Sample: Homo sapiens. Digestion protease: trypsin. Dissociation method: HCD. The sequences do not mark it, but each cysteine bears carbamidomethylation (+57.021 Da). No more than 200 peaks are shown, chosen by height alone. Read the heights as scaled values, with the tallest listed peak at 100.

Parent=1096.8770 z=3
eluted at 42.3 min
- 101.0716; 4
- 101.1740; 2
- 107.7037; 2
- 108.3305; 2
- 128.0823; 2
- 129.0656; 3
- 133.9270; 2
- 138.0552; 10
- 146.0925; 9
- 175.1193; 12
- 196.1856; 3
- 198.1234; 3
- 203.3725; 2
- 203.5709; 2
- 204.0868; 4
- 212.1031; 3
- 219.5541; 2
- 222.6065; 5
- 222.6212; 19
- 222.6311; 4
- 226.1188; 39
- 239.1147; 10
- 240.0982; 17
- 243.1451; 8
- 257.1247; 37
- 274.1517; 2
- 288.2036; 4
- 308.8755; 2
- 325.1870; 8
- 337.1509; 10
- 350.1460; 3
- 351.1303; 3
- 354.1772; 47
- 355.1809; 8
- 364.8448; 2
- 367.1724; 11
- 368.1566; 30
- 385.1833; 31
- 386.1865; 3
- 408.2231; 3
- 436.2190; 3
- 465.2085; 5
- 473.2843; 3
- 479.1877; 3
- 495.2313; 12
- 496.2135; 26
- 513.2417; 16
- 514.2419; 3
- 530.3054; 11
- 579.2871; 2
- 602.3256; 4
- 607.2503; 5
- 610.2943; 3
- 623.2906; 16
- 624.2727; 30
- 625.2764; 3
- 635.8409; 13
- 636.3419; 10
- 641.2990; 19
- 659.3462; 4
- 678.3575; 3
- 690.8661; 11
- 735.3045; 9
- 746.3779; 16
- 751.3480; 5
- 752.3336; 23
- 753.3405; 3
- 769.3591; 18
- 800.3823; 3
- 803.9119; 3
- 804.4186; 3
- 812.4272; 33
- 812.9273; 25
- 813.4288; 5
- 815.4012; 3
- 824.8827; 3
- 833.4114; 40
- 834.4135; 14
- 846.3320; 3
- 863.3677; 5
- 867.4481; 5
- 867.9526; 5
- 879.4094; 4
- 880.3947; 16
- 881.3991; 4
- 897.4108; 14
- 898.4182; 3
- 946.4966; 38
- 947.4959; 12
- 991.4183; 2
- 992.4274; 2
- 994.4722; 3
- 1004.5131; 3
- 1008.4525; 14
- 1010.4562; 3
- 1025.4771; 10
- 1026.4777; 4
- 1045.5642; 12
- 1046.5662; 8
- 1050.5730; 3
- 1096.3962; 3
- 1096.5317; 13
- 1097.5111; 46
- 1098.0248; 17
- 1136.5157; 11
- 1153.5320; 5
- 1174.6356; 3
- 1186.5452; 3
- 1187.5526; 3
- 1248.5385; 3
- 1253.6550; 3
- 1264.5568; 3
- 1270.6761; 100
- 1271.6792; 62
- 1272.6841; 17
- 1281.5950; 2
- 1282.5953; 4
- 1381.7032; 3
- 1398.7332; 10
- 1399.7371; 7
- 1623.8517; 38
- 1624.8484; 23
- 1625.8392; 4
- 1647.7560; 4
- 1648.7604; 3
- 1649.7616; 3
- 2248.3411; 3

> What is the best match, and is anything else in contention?
QQQQQQQQQQQQQPQQPQVLSSEGGQLR [near certain]

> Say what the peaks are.
101.0716 is a1, 175.1193 is y1, 198.1234 is QP-CO internal, 226.1188 is QP internal, 239.1147 is b2-H2O, 240.0982 is b2-NH3, 257.1247 is b2, 288.2036 is y2, 325.1870 is PQV internal, 354.1772 is QQP internal, 355.1809 is QQP internal isotope, 367.1724 is b3-H2O, 368.1566 is b3-NH3, 385.1833 is b3, 386.1865 is b3 isotope, 473.2843 is y4, 495.2313 is b4-H2O, 496.2135 is b4-NH3, 513.2417 is b4, 514.2419 is b4 isotope, 530.3054 is y5, 579.2871 is PQQPQ internal, 623.2906 is b5-H2O, 624.2727 is b5-NH3, 625.2764 is b5-NH3 isotope, 635.8409 is y12++, 636.3419 is y12++ isotope, 641.2990 is b5, 659.3462 is y6, 678.3575 is PQQPQV internal, 690.8661 is y13-H2O++, 746.3779 is y7, 751.3480 is b6-H2O, 752.3336 is b6-NH3, 753.3405 is b6-NH3 isotope, 769.3591 is b6, 803.9119 is y15-NH3++, 804.4186 is y15-NH3++ isotope, 812.4272 is y15++, 812.9273 is y15++ isotope, 813.4288 is y15++ 2nd isotope, 815.4012 is y8-H2O, 833.4114 is y8, 834.4135 is y8 isotope, 867.4481 is y16-H2O++, 867.9526 is y16-H2O++ isotope, 879.4094 is b7-H2O, 880.3947 is b7-NH3, 881.3991 is b7-NH3 isotope, 897.4108 is b7, 898.4182 is b7 isotope, 946.4966 is y9, 947.4959 is y9 isotope, 1004.5131 is y18++, 1008.4525 is b8-NH3, 1025.4771 is b8, 1026.4777 is b8 isotope, 1045.5642 is y10, 1046.5662 is y10 isotope, 1136.5157 is b9-NH3, 1153.5320 is b9, 1253.6550 is y12-NH3, 1264.5568 is b10-NH3, 1270.6761 is y12, 1271.6792 is y12 isotope, 1272.6841 is y12 2nd isotope, 1281.5950 is b10, 1381.7032 is y13-NH3, 1398.7332 is y13, 1399.7371 is y13 isotope, 1623.8517 is y15, 1624.8484 is y15 isotope, 1625.8392 is y15 2nd isotope, 1647.7560 is b13-H2O, 1648.7604 is b13-H2O isotope, 1649.7616 is b13-H2O 2nd isotope

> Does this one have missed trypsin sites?
Missed cleavages: none.